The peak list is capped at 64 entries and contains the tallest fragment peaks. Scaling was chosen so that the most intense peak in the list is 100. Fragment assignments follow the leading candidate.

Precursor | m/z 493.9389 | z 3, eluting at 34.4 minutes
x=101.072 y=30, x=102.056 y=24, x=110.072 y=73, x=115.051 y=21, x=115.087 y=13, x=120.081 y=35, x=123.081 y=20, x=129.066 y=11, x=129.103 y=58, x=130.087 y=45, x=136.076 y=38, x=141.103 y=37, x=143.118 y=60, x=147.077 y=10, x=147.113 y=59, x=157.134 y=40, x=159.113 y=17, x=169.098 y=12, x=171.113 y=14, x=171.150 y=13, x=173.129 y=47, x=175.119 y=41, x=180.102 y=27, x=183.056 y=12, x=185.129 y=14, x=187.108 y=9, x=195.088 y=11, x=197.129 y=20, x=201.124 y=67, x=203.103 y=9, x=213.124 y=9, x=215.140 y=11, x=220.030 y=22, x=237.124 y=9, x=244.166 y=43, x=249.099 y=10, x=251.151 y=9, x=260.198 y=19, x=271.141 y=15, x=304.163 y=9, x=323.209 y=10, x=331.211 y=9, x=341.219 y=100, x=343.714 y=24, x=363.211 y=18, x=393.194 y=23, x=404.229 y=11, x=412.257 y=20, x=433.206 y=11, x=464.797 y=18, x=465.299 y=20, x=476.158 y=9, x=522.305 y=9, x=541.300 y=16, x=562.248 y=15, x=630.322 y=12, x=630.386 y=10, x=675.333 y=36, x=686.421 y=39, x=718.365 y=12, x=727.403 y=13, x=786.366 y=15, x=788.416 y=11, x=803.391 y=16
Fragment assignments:
- 147.113: y1 +K
- 244.166: y2 +P
- 341.219: y3 +P
- 171.113: y3(2+)
- 412.257: y4 +A
- 541.300: y5 +E
- 727.403: y7 +SV
- 129.103: y1-H2O
- 130.087: y1-NH3
- 323.209: y3-H2O
- 197.129: b2-CH4SO
- 102.056: immonium E
- 110.072: immonium H
What it could be:
1. LM[Oxidation]HK[GG]LSVEAPPK (prob. 0.99)
Modifications: oxidation on M2 and a diglycine remnant of ubiquitin on K4; Theoretical neutral mass: 1478.7915 Da; Matched intensity: 33%; Bond coverage: 6 of 11; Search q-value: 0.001; From protein: IST1 homolog (IST1, P53990); Residues: 148-159; Protein's organism: Homo sapiens; Precursor neutral mass: 1478.795 Da

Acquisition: Taxonomy: Homo sapiens. Recorded for this sample: strain: U2OS; material: cells; treatment: MG132 (proteasome inhibitor); dose: 10 µM; time: 4 h; medium: DMEM with 10% fetal bovine serum; extract: diGly (K-ε-GG) antibody enrichment; fraction: pool P1. Proteins were digested with trypsin. Acquisition: HCD on Q Exactive.